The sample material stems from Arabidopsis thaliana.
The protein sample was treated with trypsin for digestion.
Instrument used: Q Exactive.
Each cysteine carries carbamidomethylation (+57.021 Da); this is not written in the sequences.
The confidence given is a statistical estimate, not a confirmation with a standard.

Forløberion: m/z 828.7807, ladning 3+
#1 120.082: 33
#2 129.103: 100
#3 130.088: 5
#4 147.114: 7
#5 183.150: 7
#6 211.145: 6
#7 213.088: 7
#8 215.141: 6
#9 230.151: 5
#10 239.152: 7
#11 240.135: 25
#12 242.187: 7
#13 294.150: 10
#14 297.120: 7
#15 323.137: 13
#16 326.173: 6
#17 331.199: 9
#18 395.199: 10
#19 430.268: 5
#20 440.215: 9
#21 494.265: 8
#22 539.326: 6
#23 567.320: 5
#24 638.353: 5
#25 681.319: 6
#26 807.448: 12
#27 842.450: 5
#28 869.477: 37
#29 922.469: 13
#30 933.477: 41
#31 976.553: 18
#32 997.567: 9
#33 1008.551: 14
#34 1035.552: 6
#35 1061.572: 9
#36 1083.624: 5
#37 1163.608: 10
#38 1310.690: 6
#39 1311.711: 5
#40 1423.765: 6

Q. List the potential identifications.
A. [-17.0265]-QTQKPDLAGLAGFLKPLNDVTM[+15.9949]K
Confidence: secure, 99%
Other candidates: none

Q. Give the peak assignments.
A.
129.103	y1-H2O
933.477	y8
869.477	y8-CH4SO
120.082	imm(F)
976.553	y19-CH4SO++
1008.551	y19++
922.469	b9
323.137	b3-H2O
807.448	prec-CH4SO+++
294.150	y2
1163.608	b12
395.199	y3
997.567	y9-CH4SO
1061.572	y9
440.215	int(PLND)
331.199	y3-CH4SO
494.265	y4
147.114	y1
213.088	b2
326.173	int(PDL)
1310.690	b13
1035.552	b10
681.319	b6
1423.765	b14
230.151	y2-CH4SO
430.268	y4-CH4SO
567.320	int(PDLAGL)
130.088	y1-NH3

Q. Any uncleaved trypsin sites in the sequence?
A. No, none.

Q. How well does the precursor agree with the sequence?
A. Using the theoretical m/z of 828.7771, one obtains an error of +4.4 ppm.

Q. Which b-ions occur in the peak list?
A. b2, b6, b9, b10, b12, b13 and b14.